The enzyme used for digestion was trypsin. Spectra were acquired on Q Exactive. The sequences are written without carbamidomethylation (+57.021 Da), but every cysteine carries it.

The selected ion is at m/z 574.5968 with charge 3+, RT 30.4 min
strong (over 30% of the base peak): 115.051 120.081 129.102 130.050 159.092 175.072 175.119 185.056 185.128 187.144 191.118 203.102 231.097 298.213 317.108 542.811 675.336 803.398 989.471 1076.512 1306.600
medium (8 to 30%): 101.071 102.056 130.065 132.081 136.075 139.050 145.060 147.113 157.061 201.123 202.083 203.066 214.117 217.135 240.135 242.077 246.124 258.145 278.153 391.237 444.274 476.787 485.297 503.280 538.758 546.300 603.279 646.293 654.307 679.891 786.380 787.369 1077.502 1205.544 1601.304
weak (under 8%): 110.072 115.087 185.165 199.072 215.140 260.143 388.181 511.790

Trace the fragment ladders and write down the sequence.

In neutral form, the 3+ precursor at m/z 574.5968 has a mass of 1720.769 Da.

The y series is read from the C-terminus and starts from water plus a proton (19.018):
y1 175.119: +156.101 = R
y 546.300: +371.181 = a stretch that the mass alone does not identify
y 675.336: +129.036 = E
y 803.398: +128.062 = Q
y 989.471: +186.073 = W
y 1076.512: +87.041 = S
y 1205.544: +129.032 = E
y 1306.600: +101.056 = T
Gap from the last y ion to MH+: 415.18 = a stretch that the mass alone does not identify

Here is the b series, read from the N-terminus and starting from a proton (1.007):
b2 203.066: +202.059 = maybe A + M, or D + S; order not shown
b 317.108: +114.042 = maybe N, or G + G

From b 317.108, y 1306.600 and the neutral mass: 99.08 = V

Putting the steps together: [gap 202.059][gap 114.042]VTESWQE[gap 371.181]R. This is not a full sequence.

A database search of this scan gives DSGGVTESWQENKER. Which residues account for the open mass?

DS weighs 202.059, for the gap of 202.059.
GG weighs 114.043, for the gap of 114.042.
NKE weighs 371.180, for the gap of 371.181.
The peptide's calculated mass is 1720.765 Da.

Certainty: 99%
Ions assigned: [(175.119, "y1"), (546.300, "y4"), (675.336, "y5"), (803.398, "y6"), (989.471, "y7"), (1076.512, "y8"), (538.758, "y8 2+"), (1205.544, "y9"), (603.279, "y9 2+"), (1306.600, "y10"), (203.066, "b2"), (317.108, "b4"), (786.380, "y6-NH3"), (185.056, "b2-H2O"), (242.077, "b3-H2O"), (175.072, "a2"), (202.083, "int. SGG"), (214.117, "int. GGV"), (240.135, "int. GVT-H2O"), (258.145, "int. GVT"), (101.071, "Q immonium"), (102.056, "E immonium"), (159.092, "W immonium")]